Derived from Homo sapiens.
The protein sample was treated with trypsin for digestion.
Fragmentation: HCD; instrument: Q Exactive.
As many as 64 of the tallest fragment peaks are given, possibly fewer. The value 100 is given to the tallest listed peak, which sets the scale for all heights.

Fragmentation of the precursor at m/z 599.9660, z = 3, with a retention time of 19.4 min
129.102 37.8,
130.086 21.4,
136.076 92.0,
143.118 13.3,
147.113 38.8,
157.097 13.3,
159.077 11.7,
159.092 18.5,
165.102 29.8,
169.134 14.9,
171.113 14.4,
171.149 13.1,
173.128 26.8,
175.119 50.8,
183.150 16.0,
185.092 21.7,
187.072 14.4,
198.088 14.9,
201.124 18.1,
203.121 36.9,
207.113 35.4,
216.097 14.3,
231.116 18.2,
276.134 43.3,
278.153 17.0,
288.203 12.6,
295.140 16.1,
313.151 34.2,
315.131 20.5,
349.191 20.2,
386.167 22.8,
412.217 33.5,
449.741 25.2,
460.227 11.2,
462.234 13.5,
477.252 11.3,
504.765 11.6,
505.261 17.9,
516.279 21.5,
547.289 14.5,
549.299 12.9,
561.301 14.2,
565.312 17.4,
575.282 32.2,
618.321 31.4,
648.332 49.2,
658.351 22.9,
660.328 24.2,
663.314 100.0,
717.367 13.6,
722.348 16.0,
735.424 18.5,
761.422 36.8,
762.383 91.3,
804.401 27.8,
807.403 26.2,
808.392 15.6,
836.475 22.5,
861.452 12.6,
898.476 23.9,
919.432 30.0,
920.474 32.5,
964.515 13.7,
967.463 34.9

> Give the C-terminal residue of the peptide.
Lysine, K.

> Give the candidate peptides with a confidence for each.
{"PSQVYFGGTVVGEQAMK": 0.99}

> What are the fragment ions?
147.113: y1, 278.153: y2, 349.191: y3, 477.252: y4, 663.314: y6, 762.383: y7, 861.452: y8, 807.403: y15++, 185.092: b2, 313.151: b3, 412.217: b4, 575.282: b5, 722.348: b6, 129.102: y1-H2O, 130.086: y1-NH3, 460.227: y4-NH3, 295.140: b3-H2O, 919.432: b9-H2O, 157.097: a2, 547.289: a5, 198.088: internal GGT-H2O, 216.097: internal GGT, 315.131: internal GEQ, 386.167: internal GEQA, 136.076: Imm-Y

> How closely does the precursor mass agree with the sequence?
The deviation from the calculated m/z of 599.9662 is -0.3 ppm.

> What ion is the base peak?
It is y6 at m/z 663.314: the last 6 residues (GEQAMK), charge 1+.